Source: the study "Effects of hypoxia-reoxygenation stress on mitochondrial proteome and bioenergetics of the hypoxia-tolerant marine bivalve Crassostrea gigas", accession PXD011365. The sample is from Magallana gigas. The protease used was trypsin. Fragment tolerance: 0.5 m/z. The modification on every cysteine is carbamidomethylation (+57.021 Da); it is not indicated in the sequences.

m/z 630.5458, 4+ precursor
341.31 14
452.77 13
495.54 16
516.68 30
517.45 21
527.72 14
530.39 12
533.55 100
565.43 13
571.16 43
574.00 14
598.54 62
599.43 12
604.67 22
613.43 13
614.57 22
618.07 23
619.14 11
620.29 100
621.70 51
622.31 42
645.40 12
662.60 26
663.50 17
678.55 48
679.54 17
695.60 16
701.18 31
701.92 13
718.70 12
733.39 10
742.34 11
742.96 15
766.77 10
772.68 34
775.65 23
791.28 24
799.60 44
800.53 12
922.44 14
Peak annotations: y5 516.68, y11(2+) 598.54, y12(2+) +C 678.55, y13(3+) +Q 495.54, y14(2+) +N 799.60, y14(3+) 533.55, y15(3+) +I 571.16, y16(3+) +F 620.29, y18(3+) +DQ 701.18, y20(3+) +TL 772.68, b6 662.60
Peptide: GFTLDQFINQCYGNTEDVGKGR - 90%
Modifications: only the fixed ones | Theoretical neutral mass: 2518.1547 Da | Bonds covered: 9 of 21 | Precursor neutral mass: 2518.154 Da | Order not shown by the fragments: G1-F2, T3-L4, D5-Q6, Y12-D17, V18-R22